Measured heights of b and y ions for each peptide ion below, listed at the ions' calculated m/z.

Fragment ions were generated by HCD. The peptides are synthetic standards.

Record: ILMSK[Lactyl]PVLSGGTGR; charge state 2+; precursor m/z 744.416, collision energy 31
175.119 28 "y1"
227.175 33 "b2"
232.140 1 "y2"
333.188 4 "y3"
358.216 5 "b3"
390.210 5 "y4"
422.238 4 "y9^2+"
445.248 5 "b4"
447.231 8 "y5"
521.304 1 "b9^2+"
522.296 8 "y10^2+"
631.332 15 "y12^2+"
645.364 1 "b5"
647.347 11 "y7"
746.416 4 "y8"
841.485 8 "b7"
843.468 100 "y9"
1043.584 12 "y10"
1130.616 14 "y11"
1261.657 22 "y12"

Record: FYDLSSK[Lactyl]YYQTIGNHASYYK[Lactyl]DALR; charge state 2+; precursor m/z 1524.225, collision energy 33
175.119 67 "y1"
359.240 53 "y3"
426.166 100 "b3"
474.267 41 "y4"
1087.542 60 "y8"
1158.579 76 "y9"
1295.638 80 "y10"
1409.681 50 "y11"
1466.702 62 "y12"

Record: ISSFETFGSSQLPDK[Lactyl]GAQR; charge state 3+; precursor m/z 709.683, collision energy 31
175.119 25 "y1"
201.123 9 "b2"
288.155 14 "b3"
303.178 2 "y2"
374.215 1 "y3"
422.220 42 "y7^2+"
431.236 8 "y4"
478.762 9 "y8^2+"
564.266 5 "b5"
629.823 1 "y11^2+"
631.352 25 "y5"
658.334 4 "y12^2+"
665.314 5 "b6"
746.379 9 "y6"
812.383 3 "b7"
843.432 100 "y7"
869.404 1 "b8"
912.936 1 "b17^2+"
920.447 20 "y16^2+"
956.516 18 "y8"
1043.468 1 "b10"
1084.575 1 "y9"
1171.527 2 "b11"
1171.607 1 "y10"
1258.639 1 "y11"
1284.611 1 "b12"
1315.660 1 "y12"

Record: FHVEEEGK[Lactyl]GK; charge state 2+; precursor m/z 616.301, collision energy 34
147.113 3 "y1"
204.134 13 "y2"
285.135 100 "b2"
384.203 24 "b3"
404.250 8 "y3"
461.272 18 "y4"
474.238 1 "y8^2+"
513.246 3 "b4"
542.767 38 "y9^2+"
590.314 11 "y5"
642.288 3 "b5"
719.357 13 "y6"
771.331 2 "b6"
828.352 2 "b7"
848.400 40 "y7"
947.468 69 "y8"
1028.468 2 "b8"
1084.527 2 "y9"
1085.490 1 "b9"

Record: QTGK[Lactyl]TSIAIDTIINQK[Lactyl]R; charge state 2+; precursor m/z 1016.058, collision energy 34
175.119 51 "y1"
230.114 25 "b2"
287.135 39 "b3"
375.235 14 "y2"
487.251 11 "b4"
503.294 11 "y3"
588.299 4 "b5"
617.337 39 "y4"
730.421 39 "y5"
843.505 13 "y6"
944.552 58 "y7"
1059.579 71 "y8"
1172.663 43 "y9"
1243.700 100 "y10"
1356.785 19 "y11"
1528.822 5 "b14"
1544.864 30 "y13"

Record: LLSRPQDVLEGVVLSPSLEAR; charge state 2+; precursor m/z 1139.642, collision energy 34
175.119 76 "y1"
227.175 24 "b2"
246.156 61 "y2"
314.207 10 "b3"
470.309 28 "b4"
604.835 9 "b11^2+"
759.400 12 "y7"
810.447 100 "b7"
872.484 15 "y8"
971.552 21 "y9"
1070.620 16 "y10"
1127.642 61 "y11"
1151.642 27 "b10"
1256.684 20 "y12"
1307.732 20 "b12"
1369.769 21 "y13"
1468.837 57 "y14"
1519.884 22 "b14"
1606.916 19 "b15"
1808.975 34 "y17"

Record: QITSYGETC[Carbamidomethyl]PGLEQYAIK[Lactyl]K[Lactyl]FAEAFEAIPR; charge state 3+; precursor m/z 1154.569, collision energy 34
175.119 34 "y1"
242.150 11 "b2"
272.172 100 "y2"
343.198 10 "b3"
385.256 19 "y3"
456.293 16 "y4"
585.336 15 "y5"
732.404 11 "y6"
803.441 26 "y7"
880.405 4 "b8"
932.484 24 "y8"
1003.521 38 "y9"
1134.599 5 "y18^2+"
1150.589 55 "y10"
1163.110 5 "y19^2+"
1350.705 37 "y11"
1550.821 29 "y12"
1663.905 7 "y13"
1734.943 8 "y14"

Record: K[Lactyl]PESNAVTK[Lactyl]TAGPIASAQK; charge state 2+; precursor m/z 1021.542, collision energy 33
147.113 10 "y1"
275.171 16 "y2"
298.176 27 "b2"
346.208 19 "y3"
427.219 58 "b3"
433.241 45 "y4"
504.278 47 "y5"
514.251 14 "b4"
628.294 15 "b5"
664.838 9 "b12^2+"
699.331 40 "b6"
714.414 27 "y7"
771.436 62 "y8"
798.399 26 "b7"
842.473 50 "y9"
943.521 54 "y10"
1143.637 35 "y11"
1244.684 100 "y12"
1271.648 7 "b11"
1328.669 8 "b12"
1343.753 38 "y13"
1414.790 20 "y14"
1528.833 10 "y15"
1615.865 12 "y16"

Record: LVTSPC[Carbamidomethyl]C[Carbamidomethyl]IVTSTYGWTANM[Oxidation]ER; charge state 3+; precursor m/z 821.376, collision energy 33
175.119 29 "y1"
213.160 100 "b2"
304.162 5 "y2"
314.207 27 "b3"
401.239 11 "b4"
451.197 9 "y3"
931.438 13 "b8"